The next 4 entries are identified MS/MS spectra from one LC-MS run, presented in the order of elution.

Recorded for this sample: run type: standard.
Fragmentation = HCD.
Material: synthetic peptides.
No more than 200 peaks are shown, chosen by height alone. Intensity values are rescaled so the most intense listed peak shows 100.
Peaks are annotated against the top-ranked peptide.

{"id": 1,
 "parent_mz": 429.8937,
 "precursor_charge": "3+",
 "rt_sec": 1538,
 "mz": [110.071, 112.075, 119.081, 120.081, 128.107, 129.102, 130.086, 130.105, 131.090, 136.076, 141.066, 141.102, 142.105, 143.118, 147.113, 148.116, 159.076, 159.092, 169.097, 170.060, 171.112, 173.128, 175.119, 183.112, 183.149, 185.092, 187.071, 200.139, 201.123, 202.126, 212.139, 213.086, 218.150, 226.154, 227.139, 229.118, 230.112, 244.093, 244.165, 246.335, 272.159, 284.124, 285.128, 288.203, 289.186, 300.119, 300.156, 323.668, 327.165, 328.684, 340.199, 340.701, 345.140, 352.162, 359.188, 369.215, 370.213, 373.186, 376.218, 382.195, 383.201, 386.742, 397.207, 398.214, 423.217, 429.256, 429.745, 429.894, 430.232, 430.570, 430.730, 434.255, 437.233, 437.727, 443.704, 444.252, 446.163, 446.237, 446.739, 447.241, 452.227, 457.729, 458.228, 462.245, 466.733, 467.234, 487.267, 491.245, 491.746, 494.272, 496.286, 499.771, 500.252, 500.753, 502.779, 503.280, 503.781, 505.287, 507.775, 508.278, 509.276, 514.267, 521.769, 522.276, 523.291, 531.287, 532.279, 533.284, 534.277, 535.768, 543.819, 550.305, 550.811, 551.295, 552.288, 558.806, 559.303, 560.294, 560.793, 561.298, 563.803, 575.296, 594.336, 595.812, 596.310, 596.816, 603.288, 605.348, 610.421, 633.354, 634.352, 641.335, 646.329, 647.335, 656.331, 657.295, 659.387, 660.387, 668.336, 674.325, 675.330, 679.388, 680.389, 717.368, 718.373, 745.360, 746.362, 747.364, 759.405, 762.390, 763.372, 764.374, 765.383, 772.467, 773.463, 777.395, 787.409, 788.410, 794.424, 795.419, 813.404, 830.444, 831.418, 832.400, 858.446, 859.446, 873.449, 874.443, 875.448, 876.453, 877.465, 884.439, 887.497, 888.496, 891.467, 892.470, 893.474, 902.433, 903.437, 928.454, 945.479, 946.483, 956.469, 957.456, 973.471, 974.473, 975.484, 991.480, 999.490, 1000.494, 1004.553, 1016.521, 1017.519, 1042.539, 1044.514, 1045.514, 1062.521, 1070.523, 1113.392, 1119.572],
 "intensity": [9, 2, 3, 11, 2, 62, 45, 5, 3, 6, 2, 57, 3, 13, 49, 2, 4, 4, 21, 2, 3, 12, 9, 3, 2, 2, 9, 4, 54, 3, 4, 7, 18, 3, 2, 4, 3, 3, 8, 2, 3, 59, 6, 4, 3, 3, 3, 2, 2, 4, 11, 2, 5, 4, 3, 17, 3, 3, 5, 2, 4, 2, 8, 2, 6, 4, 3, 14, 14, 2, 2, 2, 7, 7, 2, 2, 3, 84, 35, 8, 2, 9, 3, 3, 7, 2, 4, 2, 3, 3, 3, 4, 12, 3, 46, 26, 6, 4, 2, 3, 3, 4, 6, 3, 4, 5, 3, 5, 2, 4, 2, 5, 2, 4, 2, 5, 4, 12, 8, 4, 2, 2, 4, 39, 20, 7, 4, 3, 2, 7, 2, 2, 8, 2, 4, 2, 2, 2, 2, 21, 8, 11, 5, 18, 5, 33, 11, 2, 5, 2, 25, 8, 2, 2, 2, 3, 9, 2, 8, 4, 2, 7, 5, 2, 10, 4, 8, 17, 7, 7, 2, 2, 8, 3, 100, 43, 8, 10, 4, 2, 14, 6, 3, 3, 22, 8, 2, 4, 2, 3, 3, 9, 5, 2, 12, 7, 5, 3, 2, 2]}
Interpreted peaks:
y1 +K	147.113
y2 +A	218.150
y3 +A	289.186
y4 +S	376.218
y5 +F	523.291
y6 +R	679.388
y6(2+)	340.199
y7 +D	794.424
y8 +P	891.467
y8(2+)	446.237
y9 +I	1004.553
y9(2+)	502.779
y10 +D	1119.572
y10(2+)	560.294
y11(2+) +A	595.812
b2 +PA	169.097
b3 +D	284.124
b4 +I	397.207
b7(2+) +PDR	383.201
b9 +FS	999.490
b9(2+)	500.252
b10 +A	1070.523
b10(2+)	535.768
y1-H2O	129.102
y1-NH3	130.086
y2-H2O	200.139
y2-NH3	201.123
y3-NH3	272.159
y4-NH3	359.188
y7-NH3	777.395
y8-H2O	873.449
y8-NH3	874.443
y8-H2O(2+)	437.233
y8-NH3(2+)	437.727
y9-NH3(2+)	494.272
b9-H2O(2+)	491.245
a2	141.102
a4	369.215
precursor(3+)	429.894
SA-H2O internal	141.066
SA internal	159.076
PD-CO internal	185.092
AD internal	187.071
PD internal	213.086
DI internal	229.118
SAA internal	230.112
ADI internal	300.156
RFSA internal	462.245
PDRFS internal	603.288
PDRFSA internal	674.325
F immonium	120.081
y1-H2O M+1	130.105
y1-NH3 M+1	131.090
a2 M+1	142.105
y1 M+1	148.116
y2-NH3 M+1	202.126
b3 M+1	285.128
y6(2+) M+1	340.701
b4 M+1	398.214
precursor(3+) M+1	430.232
precursor(3+) M+2	430.570
y8(2+) M+1	446.739
y8(2+) M+2	447.241
b9(2+) M+1	500.753
y9(2+) M+1	503.280
y9(2+) M+2	503.781
y10(2+) M+1	560.793
y10(2+) M+2	561.298
y11(2+) M+1	596.310
y11(2+) M+2	596.816
PDRFSA internal M+1	675.330
y6 M+1	680.389
y8-NH3 M+1	875.448
y8-NH3 M+2	876.453
y8 M+1	892.470
y8 M+2	893.474
Possible identities:
1) PADIPDRFSAAK [confident, 99%]
PTMs: none
Share of listed intensity explained: 65%

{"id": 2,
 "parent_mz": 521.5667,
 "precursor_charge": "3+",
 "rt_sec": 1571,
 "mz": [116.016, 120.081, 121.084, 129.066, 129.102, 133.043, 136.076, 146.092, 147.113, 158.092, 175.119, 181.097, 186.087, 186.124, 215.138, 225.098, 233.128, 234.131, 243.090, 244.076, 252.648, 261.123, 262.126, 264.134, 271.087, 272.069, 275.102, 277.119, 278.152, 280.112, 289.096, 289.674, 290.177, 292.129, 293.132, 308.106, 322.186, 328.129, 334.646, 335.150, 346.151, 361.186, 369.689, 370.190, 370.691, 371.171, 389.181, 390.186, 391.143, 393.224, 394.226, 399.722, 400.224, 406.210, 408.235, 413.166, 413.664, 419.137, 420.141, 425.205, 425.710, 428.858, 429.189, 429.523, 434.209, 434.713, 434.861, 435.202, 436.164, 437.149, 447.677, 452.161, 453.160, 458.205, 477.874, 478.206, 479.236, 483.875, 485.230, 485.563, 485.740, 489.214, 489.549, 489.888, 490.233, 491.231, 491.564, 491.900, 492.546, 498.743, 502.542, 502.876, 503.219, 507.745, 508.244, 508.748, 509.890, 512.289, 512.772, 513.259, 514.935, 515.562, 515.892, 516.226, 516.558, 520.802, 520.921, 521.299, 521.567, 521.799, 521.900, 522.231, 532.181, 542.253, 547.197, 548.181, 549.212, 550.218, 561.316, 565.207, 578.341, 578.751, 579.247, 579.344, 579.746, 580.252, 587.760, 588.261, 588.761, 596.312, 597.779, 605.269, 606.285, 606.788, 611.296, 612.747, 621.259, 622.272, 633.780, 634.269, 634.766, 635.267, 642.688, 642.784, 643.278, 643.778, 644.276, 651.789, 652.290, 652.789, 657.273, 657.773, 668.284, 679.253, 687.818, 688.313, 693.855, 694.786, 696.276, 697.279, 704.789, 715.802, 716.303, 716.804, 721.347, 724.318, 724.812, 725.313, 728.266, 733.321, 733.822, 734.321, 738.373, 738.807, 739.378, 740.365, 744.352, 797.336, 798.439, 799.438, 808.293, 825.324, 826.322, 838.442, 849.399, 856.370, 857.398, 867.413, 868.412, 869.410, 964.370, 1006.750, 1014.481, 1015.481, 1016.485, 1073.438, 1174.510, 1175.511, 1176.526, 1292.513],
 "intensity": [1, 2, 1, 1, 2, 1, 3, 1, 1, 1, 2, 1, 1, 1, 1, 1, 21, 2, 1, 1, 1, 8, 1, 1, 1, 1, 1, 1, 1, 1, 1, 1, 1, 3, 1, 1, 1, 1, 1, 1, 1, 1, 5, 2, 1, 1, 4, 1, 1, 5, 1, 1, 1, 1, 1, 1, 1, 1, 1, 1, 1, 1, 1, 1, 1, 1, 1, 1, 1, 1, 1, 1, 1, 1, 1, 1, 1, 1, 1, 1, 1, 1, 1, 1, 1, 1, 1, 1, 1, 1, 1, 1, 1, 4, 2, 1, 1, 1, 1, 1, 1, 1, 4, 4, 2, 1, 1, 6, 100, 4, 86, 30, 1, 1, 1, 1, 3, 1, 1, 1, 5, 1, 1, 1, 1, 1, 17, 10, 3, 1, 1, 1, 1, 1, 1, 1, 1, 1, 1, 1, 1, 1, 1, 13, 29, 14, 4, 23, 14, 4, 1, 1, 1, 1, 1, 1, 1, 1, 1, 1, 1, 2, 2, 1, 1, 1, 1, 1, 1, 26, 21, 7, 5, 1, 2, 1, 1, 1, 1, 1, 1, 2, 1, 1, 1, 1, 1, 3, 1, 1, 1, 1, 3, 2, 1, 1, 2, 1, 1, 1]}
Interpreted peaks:
y1 +R	175.119
y2 +F	322.186
y3 +A	393.224
y5 +GK	578.341
y5(2+)	289.674
y6 +C[Carbamidomethyl]	738.373
y6(2+)	369.689
y7 +E	867.413
y7(2+)	434.209
y8 +F	1014.481
y8(2+)	507.745
y9 +C[Carbamidomethyl]	1174.510
y9(2+)	587.760
y10(2+) +Q	651.789
y10(3+)	434.861
y11(2+) +Y	733.321
y11(3+)	489.214
b2 +PY	261.123
b3 +Q	389.181
b4 +C[Carbamidomethyl]	549.212
b5 +F	696.276
b6 +E	825.324
b10(2+)	621.259
b11(2+) +F	694.786
y1-NH3	158.092
y4-NH3(2+)	252.648
y5-NH3	561.316
y6-NH3	721.347
y7-H2O	849.399
y7-H2O(2+)	425.205
y8-H2O(2+)	498.743
y9-H2O(2+)	578.751
y9-NH3(2+)	579.247
y10-H2O(2+)	642.784
y10-NH3(2+)	643.278
y11-H2O(2+)	724.318
y11-NH3(2+)	724.812
b3-H2O	371.171
b4-NH3	532.181
b5-NH3	679.253
b6-NH3	808.293
b10-NH3(2+)	612.747
a2	233.128
a3	361.186
a5	668.284
precursor-H2O(3+)	515.562
precursor-NH3(3+)	515.892
precursor(3+)	521.567
GK internal	186.124
YQ-CO internal	264.134
FE internal	277.119
C[Carbamidomethyl]F-CO internal	280.112
QC[Carbamidomethyl] internal	289.096
YQ internal	292.129
C[Carbamidomethyl]F internal	308.106
C[Carbamidomethyl]FE-H2O internal	419.137
QC[Carbamidomethyl]F internal	436.164
C[Carbamidomethyl]FE internal	437.149
YQC[Carbamidomethyl] internal	452.161
QC[Carbamidomethyl]FE internal	565.207
F immonium	120.081
C(cam) immonium	133.043
Y immonium	136.076
F immonium M+1	121.084
a2 M+1	234.131
b2 M+1	262.126
y5(2+) M+1	290.177
YQ internal M+1	293.132
y6(2+) M+1	370.190
y6(2+) M+2	370.691
b3 M+1	390.186
y3 M+1	394.226
C[Carbamidomethyl]FE-H2O internal M+1	420.141
y7-H2O(2+) M+1	425.710
y7(2+) M+1	434.713
YQC[Carbamidomethyl] internal M+1	453.160
y11(3+) M+1	489.549
y11(3+) M+2	489.888
y8(2+) M+1	508.244
y8(2+) M+2	508.748
precursor-NH3(3+) M+1	516.226
precursor-NH3(3+) M+2	516.558
precursor(3+) M+1	521.900
precursor(3+) M+2	522.231
b4 M+1	550.218
y5 M+1	579.344
y9-NH3(2+) M+1	579.746
y9-NH3(2+) M+2	580.252
y9(2+) M+1	588.261
y9(2+) M+2	588.761
y10-NH3(2+) M+1	643.778
y10-NH3(2+) M+2	644.276
y10(2+) M+1	652.290
y10(2+) M+2	652.789
b5 M+1	697.279
y11-NH3(2+) M+1	725.313
y11(2+) M+1	733.822
y11(2+) M+2	734.321
y6 M+1	739.378
b6 M+1	826.322
y7 M+1	868.412
y7 M+2	869.410
y8 M+1	1015.481
y8 M+2	1016.485
y9 M+1	1175.511
Possible identities:
1) PYQC[Carbamidomethyl]FEC[Carbamidomethyl]GKAFR [confident, 99%]
PTMs: carbamidomethylation on C4 and carbamidomethylation on C7
Share of listed intensity explained: 92%

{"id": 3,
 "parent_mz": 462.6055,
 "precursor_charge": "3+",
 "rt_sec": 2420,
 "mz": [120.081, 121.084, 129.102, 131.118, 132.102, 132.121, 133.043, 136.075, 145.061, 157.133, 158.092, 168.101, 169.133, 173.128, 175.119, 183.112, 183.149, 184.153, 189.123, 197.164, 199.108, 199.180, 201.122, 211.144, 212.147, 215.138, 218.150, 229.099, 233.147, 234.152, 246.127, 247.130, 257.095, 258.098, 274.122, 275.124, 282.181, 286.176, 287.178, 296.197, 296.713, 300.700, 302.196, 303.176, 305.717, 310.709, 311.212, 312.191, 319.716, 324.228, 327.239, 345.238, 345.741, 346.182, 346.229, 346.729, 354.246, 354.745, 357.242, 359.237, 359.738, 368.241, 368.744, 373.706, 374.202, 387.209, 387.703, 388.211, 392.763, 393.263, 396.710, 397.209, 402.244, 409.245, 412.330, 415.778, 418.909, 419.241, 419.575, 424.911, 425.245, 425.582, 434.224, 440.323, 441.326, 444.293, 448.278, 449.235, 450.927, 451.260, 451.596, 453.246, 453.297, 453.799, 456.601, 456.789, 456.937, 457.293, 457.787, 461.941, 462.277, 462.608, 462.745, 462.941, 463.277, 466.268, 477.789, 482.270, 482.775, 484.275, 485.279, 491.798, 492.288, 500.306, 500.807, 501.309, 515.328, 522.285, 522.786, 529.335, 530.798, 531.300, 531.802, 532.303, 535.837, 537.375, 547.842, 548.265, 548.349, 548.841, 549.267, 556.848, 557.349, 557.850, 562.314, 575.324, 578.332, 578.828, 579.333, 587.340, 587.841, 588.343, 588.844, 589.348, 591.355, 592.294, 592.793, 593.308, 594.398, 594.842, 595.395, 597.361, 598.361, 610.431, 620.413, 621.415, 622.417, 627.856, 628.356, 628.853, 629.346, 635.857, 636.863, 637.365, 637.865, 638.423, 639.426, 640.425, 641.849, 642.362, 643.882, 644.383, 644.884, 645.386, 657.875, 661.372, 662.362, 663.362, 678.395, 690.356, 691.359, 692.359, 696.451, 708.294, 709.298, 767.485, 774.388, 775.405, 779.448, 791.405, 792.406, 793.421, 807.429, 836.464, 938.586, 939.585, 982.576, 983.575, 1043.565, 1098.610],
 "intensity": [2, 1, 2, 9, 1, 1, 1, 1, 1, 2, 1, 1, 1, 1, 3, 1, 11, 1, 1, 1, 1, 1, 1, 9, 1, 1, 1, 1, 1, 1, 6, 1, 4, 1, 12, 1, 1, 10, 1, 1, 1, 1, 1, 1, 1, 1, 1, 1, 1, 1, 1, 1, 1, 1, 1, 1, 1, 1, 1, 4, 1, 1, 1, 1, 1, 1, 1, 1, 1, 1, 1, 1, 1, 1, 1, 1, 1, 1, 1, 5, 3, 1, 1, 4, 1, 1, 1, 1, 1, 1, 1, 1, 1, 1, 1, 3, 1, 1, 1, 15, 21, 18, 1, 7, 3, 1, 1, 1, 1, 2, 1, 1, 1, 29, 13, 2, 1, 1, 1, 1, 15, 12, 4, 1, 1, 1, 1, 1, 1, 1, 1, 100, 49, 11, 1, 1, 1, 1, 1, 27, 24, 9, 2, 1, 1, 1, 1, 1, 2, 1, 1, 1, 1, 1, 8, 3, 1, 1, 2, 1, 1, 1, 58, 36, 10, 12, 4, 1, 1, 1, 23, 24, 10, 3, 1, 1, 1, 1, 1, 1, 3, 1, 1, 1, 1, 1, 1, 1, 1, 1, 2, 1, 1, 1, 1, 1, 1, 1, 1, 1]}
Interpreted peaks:
y1 +R	175.119
y4 +VAV	444.293
y5(2+) +R	300.700
y6(2+) +L	357.242
y7(2+) +A	392.763
y8(2+) +Q	456.789
y9(2+) +S	500.306
y10(2+) +L	556.848
y11(2+) +C[Carbamidomethyl]	636.863
y11(3+)	424.911
b2 +LC[Carbamidomethyl]	274.122
b3 +L	387.209
y1-NH3	158.092
y6-NH3	696.451
y7-NH3	767.485
y8-NH3(2+)	448.278
y9-NH3	982.576
y9-NH3(2+)	491.798
y10-H2O(2+)	547.842
y11-H2O(2+)	627.856
y11-NH3(2+)	628.356
a2	246.127
precursor-H2O(3+)	456.601
precursor(3+)	462.608
LS-CO internal	173.128
LS-H2O internal	183.112
LS internal	201.122
C(cam) immonium	133.043
a2 M+1	247.130
b2 M+1	275.124
b3 M+1	388.211
y7(2+) M+1	393.263
y11(3+) M+1	425.245
y11(3+) M+2	425.582
y8(2+) M+1	457.293
precursor(3+) M+1	462.941
precursor(3+) M+2	463.277
y9(2+) M+1	500.807
y9(2+) M+2	501.309
y10-H2O(2+) M+1	548.349
y10(2+) M+1	557.349
y10(2+) M+2	557.850
y11-NH3(2+) M+1	628.853
y11(2+) M+1	637.365
y11(2+) M+2	637.865
y9-NH3 M+1	983.575
Possible identities:
1) LC[Carbamidomethyl]LSQALRVAVR [confident, 99%]
PTMs: carbamidomethylation on C2
Share of listed intensity explained: 53%

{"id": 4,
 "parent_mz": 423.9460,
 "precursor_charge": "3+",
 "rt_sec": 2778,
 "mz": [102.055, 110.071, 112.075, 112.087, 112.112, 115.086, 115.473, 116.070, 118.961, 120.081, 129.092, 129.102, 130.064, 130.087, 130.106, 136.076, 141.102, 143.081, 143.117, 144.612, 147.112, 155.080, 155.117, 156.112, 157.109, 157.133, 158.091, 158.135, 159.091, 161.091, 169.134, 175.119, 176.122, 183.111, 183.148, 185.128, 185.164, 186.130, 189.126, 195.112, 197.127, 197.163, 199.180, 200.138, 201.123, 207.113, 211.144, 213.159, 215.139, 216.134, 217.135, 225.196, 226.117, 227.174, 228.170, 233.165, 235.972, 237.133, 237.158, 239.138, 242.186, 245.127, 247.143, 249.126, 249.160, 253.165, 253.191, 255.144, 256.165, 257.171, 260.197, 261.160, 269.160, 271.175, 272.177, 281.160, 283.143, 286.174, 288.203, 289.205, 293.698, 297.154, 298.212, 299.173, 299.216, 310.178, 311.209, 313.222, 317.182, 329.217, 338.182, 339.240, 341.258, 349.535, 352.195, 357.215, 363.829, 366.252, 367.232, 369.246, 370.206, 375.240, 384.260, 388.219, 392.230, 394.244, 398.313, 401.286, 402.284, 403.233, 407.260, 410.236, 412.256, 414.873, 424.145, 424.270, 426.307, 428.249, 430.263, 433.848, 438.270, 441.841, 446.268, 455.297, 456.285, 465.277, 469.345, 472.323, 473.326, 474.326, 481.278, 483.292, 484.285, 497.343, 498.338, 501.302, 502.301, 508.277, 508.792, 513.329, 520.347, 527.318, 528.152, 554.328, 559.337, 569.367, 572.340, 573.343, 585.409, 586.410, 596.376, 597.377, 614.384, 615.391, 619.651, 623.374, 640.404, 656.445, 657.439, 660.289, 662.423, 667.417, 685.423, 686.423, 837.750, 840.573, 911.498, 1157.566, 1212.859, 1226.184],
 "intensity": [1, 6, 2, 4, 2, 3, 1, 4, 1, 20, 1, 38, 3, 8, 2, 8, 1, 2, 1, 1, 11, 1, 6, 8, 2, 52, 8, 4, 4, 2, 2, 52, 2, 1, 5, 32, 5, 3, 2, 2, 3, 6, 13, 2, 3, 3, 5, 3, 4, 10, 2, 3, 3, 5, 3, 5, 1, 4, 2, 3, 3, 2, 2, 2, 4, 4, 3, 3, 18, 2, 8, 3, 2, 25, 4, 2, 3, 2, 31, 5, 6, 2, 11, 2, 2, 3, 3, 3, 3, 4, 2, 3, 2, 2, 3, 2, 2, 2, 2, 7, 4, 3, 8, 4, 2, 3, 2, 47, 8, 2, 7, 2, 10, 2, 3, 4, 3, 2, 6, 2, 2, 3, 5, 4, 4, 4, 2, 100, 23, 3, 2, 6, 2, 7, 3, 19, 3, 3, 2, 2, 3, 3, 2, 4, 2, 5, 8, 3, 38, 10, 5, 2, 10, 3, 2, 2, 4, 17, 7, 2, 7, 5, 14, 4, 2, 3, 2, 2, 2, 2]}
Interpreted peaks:
y1 +R	175.119
y2 +I	288.203
y3 +I	401.286
y4 +A	472.323
y5 +L	585.409
y6 +A	656.445
y8 +AL	840.573
b3 +TSK	317.182
b4 +L	430.263
b5 +A	501.302
b6 +L	614.384
b7 +A	685.423
y1-H2O	157.109
y1-NH3	158.091
y2-NH3	271.175
y3-NH3	384.260
y4-NH3	455.297
b3-H2O	299.173
b4-H2O	412.256
b5-H2O	483.292
b6-H2O	596.376
b7-H2O	667.417
a2	161.091
LA-CO internal	157.133
LA internal	185.128
II-CO internal	199.180
SK internal	216.134
II internal	227.174
KL internal	242.186
ALA internal	256.165
LAL internal	298.212
SKL-H2O internal	311.209
KLA internal	313.222
SKL internal	329.217
LALA internal	369.246
KLAL internal	426.307
R-NH3 immonium	112.087
LA-CO internal M+1	158.135
y1 M+1	176.122
LA internal M+1	186.130
SK internal M+1	217.135
ALA internal M+1	257.171
y2-NH3 M+1	272.177
y2 M+1	289.205
LAL internal M+1	299.216
y4 M+1	473.326
y4 M+2	474.326
b5 M+1	502.301
y5 M+1	586.410
b6-H2O M+1	597.377
b6 M+1	615.391
b7 M+1	686.423
Possible identities:
1) TSKLALALAIIR [confident, 99%]
PTMs: none
Share of listed intensity explained: 60%